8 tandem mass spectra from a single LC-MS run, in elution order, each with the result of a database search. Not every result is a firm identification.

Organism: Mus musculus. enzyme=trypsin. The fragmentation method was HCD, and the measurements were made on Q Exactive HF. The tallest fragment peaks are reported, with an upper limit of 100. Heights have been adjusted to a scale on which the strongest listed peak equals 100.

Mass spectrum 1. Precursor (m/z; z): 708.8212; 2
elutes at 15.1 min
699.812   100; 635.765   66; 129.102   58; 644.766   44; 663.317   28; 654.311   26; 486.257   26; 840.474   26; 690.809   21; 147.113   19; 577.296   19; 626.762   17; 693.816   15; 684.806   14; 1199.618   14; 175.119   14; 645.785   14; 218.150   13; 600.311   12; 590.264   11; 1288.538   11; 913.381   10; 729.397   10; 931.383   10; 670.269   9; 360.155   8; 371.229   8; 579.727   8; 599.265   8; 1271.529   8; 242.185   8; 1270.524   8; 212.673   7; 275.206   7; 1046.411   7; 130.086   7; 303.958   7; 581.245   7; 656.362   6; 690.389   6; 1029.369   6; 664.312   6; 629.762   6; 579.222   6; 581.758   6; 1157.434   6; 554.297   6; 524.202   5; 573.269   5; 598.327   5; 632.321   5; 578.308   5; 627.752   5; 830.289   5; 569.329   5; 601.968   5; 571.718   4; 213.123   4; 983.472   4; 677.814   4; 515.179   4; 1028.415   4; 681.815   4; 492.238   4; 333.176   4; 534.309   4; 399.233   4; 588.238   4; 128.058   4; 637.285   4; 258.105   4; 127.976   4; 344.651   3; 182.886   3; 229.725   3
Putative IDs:
#1 KLEDEC[Carbamidomethyl]SELKK and a calcium ion in place of two protons (+37.947 Da), position not fixed by the fragments - 90%
Measured neutral mass: 1415.628 Da
Fragment ions:
prec-H2O++	699.812
b(10)++	635.765
y(1)-H2O	129.102
y(10)++	644.766
b(4)	486.257
y(1)	147.113
b(10)-H2O++	626.762
y(10)	1288.538
y(7)-H2O	913.381
y(7)	931.383
b(3)	371.229
y(9)-H2O++ isotope	579.727
b(10) isotope	1271.529
b(2)	242.185
b(10)	1270.524
y(2)	275.206
y(8)	1046.411
y(1)-NH3	130.086
y(9)-H2O++	579.222
y(9)-H2O	1157.434
b(9)++	571.718
b(8)++	515.179
y(9)++	588.238

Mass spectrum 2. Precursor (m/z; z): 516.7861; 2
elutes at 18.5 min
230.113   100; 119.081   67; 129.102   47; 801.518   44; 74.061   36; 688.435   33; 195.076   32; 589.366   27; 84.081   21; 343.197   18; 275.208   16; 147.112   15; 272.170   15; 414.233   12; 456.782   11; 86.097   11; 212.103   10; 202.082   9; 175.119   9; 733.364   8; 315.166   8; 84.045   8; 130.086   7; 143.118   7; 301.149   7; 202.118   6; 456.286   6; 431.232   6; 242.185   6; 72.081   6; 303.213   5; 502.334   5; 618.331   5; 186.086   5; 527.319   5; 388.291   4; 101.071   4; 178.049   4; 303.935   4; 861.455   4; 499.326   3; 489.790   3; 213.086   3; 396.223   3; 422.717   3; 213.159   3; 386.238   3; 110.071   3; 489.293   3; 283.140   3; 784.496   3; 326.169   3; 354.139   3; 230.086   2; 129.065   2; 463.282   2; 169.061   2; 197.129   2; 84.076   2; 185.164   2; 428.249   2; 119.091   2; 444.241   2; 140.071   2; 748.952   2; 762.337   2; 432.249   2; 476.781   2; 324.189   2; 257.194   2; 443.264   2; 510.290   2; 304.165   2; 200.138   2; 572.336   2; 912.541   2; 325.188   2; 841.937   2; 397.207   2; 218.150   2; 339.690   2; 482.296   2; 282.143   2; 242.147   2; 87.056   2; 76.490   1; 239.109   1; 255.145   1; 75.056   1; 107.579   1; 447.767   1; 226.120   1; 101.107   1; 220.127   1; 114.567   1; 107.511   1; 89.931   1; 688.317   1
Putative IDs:
#1 GLKDWEKR selected as M+1 - 85%
Mods: none | Protein match: Adenylosuccinate synthetase isozyme 1 (Adss1, P28650) | Measured neutral mass: 1031.558 Da (M+1 peak)
Fragment ions:
K-NH3 immonium	84.081
b(4)	414.233
L/I immonium	86.097
y(1)	175.119
y(5)	733.364
E-H2O immonium	84.045
a(2)	143.118
y(6)++	431.232
y(2)	303.213
y(4)	618.331
y(6)	861.455
b(4)-H2O	396.223
y(6)-NH3++	422.717
a(4)	386.238
y(3)	432.249
b(4)-NH3	397.207
K immonium	101.107

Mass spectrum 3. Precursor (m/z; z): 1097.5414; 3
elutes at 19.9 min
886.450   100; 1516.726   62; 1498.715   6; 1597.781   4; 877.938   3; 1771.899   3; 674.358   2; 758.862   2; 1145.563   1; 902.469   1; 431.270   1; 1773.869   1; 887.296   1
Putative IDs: none found
Measured neutral mass: 3289.602 Da

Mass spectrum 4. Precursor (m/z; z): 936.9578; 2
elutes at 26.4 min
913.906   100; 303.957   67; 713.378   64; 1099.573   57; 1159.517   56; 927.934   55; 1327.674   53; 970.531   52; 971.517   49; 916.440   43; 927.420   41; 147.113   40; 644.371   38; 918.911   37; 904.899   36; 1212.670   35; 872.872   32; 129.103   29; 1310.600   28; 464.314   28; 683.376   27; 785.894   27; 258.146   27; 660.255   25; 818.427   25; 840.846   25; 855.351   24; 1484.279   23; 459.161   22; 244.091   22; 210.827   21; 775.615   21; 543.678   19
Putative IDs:
#1 VSDNEDLETRPGPSVEK selected as M+1 - 90%
Mods: none | Protein match: Cardiomyopathy-associated protein 5 (Cmya5, Q70KF4) | Measured neutral mass: 1871.901 Da (M+1 peak)
Fragment ions:
y(7)	713.378
y(10)	1099.573
b(10)	1159.517
prec-NH3++	927.934
y(12)	1327.674
y(9)	970.531
y(1)	147.113
y(11)	1212.670
y(1)-H2O	129.103
y(14)++	785.894
y(2)-H2O	258.146
b(6)	660.255

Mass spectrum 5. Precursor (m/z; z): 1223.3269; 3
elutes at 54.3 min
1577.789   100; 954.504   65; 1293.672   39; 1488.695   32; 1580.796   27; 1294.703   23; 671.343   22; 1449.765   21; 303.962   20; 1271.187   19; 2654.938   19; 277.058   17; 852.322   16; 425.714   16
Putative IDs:
#1 VKAENEVGIGEPSLPSRPVVAKDPIEPPGPPTNFK selected as M+2 - 60%
Measured neutral mass: 3666.959 Da (M+2 peak)
Fragment ions:
y(9)	954.504
y(12)	1293.672
b(6)	671.343

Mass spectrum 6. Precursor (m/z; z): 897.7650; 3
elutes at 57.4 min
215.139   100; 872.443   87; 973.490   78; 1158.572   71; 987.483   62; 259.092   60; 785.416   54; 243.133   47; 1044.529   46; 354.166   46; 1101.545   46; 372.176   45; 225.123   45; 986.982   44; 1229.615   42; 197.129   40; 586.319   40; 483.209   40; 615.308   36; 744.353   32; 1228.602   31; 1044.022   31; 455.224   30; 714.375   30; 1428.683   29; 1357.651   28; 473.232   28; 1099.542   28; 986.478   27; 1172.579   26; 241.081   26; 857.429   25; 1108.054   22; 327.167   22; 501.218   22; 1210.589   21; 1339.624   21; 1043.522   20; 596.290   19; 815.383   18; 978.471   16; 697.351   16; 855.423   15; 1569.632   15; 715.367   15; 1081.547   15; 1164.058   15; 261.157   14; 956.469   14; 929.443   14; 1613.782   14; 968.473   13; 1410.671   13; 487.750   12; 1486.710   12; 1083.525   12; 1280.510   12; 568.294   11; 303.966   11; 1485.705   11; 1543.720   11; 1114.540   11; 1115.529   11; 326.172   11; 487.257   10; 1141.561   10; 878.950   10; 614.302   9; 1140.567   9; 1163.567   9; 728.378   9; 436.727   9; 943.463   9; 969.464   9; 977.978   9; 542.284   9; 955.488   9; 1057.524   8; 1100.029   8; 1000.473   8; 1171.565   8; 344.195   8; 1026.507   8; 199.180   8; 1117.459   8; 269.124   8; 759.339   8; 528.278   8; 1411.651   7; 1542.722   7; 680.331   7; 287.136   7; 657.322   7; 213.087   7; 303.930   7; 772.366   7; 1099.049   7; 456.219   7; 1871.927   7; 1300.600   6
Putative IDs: no peptide assigned
Measured neutral mass: 2690.273 Da

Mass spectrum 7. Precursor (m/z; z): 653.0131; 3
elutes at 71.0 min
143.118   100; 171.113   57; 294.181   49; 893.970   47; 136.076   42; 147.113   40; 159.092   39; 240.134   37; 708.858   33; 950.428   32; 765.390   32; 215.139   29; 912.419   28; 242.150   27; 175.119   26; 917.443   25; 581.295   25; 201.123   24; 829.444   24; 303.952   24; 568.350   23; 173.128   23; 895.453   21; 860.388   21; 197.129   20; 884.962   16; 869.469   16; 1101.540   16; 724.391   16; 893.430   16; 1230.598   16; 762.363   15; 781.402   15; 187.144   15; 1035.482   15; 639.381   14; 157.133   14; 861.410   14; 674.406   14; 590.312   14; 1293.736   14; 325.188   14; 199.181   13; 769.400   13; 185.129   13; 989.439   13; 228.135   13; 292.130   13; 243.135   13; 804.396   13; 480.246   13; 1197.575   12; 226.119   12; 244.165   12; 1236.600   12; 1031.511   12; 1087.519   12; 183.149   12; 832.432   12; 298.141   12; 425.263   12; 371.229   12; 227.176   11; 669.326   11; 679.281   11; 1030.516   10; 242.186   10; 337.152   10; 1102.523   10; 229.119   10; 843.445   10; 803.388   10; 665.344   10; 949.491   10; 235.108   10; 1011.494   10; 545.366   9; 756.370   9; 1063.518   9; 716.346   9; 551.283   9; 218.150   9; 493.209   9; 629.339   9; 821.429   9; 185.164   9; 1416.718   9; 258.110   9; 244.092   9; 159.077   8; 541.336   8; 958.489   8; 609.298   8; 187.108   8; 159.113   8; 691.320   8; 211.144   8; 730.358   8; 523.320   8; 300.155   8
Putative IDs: not identified
Measured neutral mass: 1956.017 Da

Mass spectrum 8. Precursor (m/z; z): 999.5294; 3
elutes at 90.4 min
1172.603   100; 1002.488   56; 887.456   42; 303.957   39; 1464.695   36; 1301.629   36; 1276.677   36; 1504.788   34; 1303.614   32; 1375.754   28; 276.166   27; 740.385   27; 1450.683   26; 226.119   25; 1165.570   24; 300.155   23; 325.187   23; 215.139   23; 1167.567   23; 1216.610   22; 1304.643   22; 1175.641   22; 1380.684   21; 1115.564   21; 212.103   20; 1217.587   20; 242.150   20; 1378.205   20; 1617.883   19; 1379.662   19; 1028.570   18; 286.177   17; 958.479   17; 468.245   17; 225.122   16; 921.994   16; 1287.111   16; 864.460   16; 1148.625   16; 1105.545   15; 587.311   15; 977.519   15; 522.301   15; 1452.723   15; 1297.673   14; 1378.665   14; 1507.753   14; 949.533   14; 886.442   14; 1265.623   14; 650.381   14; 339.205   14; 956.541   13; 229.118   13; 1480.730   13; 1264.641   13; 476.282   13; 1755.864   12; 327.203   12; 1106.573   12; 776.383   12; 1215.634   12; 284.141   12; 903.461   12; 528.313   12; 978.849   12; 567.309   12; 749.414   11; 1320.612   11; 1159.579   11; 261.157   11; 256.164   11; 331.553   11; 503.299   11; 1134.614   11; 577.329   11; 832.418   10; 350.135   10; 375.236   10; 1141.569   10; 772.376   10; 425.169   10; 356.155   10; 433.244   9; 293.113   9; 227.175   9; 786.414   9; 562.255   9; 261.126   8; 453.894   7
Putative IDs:
#1 KLQPNLYVVAELFTGSEELDNIFVTR selected as M+1 - 50%
Measured neutral mass: 2995.566 Da (M+1 peak)
Fragment ions:
b(21)-NH3++	1172.603
y(2)	276.166
y(11)-H2O	1304.643
b(20)-NH3++	1115.564
y(12)	1379.662
y(7)	864.460
y(4)	522.301
b(6)-NH3++	339.205
b(8)	956.541
y(13)	1480.730
y(9)	1106.573
b(9)++	528.313
b(13)-H2O++	749.414
y(3)	375.236